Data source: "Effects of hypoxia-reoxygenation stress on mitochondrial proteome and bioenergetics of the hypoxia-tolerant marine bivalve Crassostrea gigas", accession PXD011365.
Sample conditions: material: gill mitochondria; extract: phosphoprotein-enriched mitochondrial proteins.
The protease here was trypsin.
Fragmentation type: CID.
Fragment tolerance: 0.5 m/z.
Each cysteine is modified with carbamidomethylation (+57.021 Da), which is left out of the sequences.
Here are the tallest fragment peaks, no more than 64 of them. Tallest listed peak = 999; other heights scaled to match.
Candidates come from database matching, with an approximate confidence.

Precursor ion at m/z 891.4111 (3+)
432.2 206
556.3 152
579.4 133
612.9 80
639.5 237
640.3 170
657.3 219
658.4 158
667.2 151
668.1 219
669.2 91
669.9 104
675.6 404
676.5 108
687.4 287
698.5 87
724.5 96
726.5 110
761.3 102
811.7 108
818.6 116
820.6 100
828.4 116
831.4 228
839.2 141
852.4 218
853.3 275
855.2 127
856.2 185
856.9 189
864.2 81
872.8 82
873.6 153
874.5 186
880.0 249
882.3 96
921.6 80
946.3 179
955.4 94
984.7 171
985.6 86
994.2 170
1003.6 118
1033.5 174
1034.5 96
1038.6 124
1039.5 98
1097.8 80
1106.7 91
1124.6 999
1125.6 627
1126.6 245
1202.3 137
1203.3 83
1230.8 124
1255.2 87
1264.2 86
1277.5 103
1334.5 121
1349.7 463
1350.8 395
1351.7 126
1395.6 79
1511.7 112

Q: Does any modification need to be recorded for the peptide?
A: No modifications to list.

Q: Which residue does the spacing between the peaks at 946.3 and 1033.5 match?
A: It works out to 87.2, which fits serine (S) (residue mass 87.0).

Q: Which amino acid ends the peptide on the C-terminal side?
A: The residue is lysine (K).

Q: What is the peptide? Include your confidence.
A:
- LRNPWGQGEWNGPFSDGSPEWQK (prob. 99%)

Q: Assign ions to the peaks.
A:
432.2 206 unassigned
556.3 152 unassigned
579.4 133 unassigned
612.9 80 b10 2+
639.5 237 y11 2+
640.3 170 unassigned
657.3 219 unassigned
658.4 158 unassigned
667.2 151 unassigned
668.1 219 y12 2+
669.2 91 unassigned
669.9 104 b11 2+
675.6 404 unassigned
676.5 108 unassigned
687.4 287 y5
698.5 87 b12 2+
724.5 96 unassigned
726.5 110 unassigned
761.3 102 unassigned
811.7 108 unassigned
818.6 116 unassigned
820.6 100 b14 2+
828.4 116 unassigned
831.4 228 y7
839.2 141 unassigned
852.4 218 b7
853.3 275 unassigned
855.2 127 unassigned
856.2 185 unassigned
856.9 189 unassigned
864.2 81 b15 2+
872.8 82 unassigned
873.6 153 unassigned
874.5 186 unassigned
880.0 249 unassigned
882.3 96 y15 2+
921.6 80 b16 2+
946.3 179 y8
955.4 94 unassigned
984.7 171 unassigned
985.6 86 unassigned
994.2 170 unassigned
1003.6 118 y18 2+
1033.5 174 y9
1034.5 96 y9 iso1
1038.6 124 b9
1039.5 98 b9 iso1
1097.8 80 unassigned
1106.7 91 b20 2+
1124.6 999 unassigned
1125.6 627 unassigned
1126.6 245 unassigned
1202.3 137 y21 2+
1203.3 83 unassigned
1230.8 124 unassigned
1255.2 87 unassigned
1264.2 86 unassigned
1277.5 103 y11
1334.5 121 y12
1349.7 463 unassigned
1350.8 395 unassigned
1351.7 126 unassigned
1395.6 79 b12
1511.7 112 unassigned

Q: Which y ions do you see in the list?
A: y5, y7, y8, y9, y11, y12, y15, y18 and y21.

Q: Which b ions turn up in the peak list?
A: b7, b9, b10, b11, b12, b14, b15, b16 and b20.

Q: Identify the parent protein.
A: Calpain-5 (CGI_10008828, K1R1C6), residues 285 to 307 (shared; other genes: 2).

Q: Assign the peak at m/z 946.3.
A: mz=946.3; ion=y8; description=the last 8 residues (DGSPEWQK), charge 1+